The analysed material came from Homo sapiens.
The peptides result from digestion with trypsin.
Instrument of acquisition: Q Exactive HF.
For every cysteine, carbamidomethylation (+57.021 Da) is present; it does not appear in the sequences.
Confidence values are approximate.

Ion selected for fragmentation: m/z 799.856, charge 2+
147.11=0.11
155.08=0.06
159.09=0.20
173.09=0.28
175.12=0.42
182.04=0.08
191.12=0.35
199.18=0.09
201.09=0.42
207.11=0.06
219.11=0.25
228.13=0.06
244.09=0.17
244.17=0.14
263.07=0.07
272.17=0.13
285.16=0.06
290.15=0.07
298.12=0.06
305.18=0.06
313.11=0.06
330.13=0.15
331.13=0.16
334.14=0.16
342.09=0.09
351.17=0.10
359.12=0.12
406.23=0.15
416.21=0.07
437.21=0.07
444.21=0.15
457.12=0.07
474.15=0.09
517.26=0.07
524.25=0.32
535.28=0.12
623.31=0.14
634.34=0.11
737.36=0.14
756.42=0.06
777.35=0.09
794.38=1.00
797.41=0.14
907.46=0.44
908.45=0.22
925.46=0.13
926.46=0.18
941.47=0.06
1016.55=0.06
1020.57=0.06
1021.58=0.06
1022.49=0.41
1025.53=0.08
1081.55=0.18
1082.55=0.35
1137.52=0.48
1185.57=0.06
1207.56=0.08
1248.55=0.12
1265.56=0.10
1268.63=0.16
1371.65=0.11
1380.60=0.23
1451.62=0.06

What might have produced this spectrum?
FADQDDIGNVSFDR, near certain

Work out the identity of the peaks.
175.12 y1, 191.12 a2, 219.11 b2, 285.16 IGN internal, 290.15 y2, 334.14 b3, 359.12 DQD internal, 437.21 y3, 474.15 DQDD internal, 524.25 y4, 623.31 y5, 737.36 y6, 777.35 y7-NH3, 794.38 y7, 907.46 y8, 1022.49 y9, 1137.52 y10, 1248.55 y11-NH3, 1265.56 y11, 1380.60 y12

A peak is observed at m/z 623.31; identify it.
m/z 623.31 is due to y5, that is, the last 5 residues (VSFDR), charge 1+.

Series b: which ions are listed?
b2 and b3.